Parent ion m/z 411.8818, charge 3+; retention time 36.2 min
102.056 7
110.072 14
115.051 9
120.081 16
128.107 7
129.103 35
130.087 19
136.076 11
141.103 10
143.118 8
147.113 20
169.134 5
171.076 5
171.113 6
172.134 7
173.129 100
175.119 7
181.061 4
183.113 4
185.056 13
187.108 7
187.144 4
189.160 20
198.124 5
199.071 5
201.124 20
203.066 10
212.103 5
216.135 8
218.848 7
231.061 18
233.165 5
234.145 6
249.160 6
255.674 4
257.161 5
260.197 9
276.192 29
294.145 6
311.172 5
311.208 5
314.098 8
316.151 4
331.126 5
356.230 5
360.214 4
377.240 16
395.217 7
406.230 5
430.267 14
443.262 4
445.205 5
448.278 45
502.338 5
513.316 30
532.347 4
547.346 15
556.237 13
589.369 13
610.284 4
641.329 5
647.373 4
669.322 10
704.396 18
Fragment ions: 147.113 y1, 260.197 y2, 502.338 y3, 589.369 y4, 704.396 y5, 201.124 b2, 316.151 b3, 129.103 y1-H2O, 130.087 y1-NH3, 183.113 b2-H2O, 173.129 a2, 443.262 internal SK[GG]L, 445.205 internal DSK[GG]
Shortlist:
- SIDDVDSK[GG]LK - confident, 99%
Error: -1.0 ppm; Bonds covered: 7 of 9; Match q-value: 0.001; Source protein: Phospholipase D1 (PLD1, Q13393); Residues: 540-549; Taxon: Homo sapiens; Precursor neutral mass: 1232.624 Da

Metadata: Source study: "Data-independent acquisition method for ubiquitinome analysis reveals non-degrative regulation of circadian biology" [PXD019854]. The sample is from Homo sapiens. Recorded for this sample: strain: U2OS; material: cells; treatment: MG132 (proteasome inhibitor); dose: 10 µM; time: 4 h; medium: DMEM with 10% fetal bovine serum; extract: diGly (K-ε-GG) antibody enrichment; fraction: pool P1. The digest was prepared with trypsin. Instrument: Q Exactive, HCD.